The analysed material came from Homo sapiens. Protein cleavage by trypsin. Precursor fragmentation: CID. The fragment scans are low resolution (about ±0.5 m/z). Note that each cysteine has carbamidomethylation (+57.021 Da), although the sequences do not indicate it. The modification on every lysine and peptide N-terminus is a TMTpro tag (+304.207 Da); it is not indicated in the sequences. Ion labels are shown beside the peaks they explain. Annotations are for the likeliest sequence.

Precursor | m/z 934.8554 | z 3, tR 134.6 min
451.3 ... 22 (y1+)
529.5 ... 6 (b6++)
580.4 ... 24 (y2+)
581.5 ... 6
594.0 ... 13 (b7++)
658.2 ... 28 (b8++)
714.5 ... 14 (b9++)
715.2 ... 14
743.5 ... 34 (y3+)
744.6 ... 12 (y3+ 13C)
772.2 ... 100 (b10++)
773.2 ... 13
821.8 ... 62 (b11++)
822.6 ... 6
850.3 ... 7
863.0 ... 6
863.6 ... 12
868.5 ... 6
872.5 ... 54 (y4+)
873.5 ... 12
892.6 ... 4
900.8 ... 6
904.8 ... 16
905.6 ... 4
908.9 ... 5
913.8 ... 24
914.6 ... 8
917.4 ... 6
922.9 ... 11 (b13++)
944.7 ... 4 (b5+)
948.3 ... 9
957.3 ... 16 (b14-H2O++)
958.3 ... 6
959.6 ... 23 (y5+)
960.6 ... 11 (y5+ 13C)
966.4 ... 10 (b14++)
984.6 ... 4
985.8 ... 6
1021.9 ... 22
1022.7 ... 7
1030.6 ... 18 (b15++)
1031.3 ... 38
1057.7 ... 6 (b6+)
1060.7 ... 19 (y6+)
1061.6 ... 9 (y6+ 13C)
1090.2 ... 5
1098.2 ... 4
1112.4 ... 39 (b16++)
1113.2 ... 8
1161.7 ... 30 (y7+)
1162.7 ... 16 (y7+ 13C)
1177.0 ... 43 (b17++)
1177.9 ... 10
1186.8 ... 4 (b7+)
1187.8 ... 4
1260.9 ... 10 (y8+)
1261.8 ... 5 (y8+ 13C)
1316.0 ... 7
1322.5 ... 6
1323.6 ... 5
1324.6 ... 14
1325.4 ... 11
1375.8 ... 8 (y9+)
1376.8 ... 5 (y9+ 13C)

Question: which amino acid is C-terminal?
That is lysine (K).

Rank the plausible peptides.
{"RIQEIIEQLDVTTSEYEK": "confident"}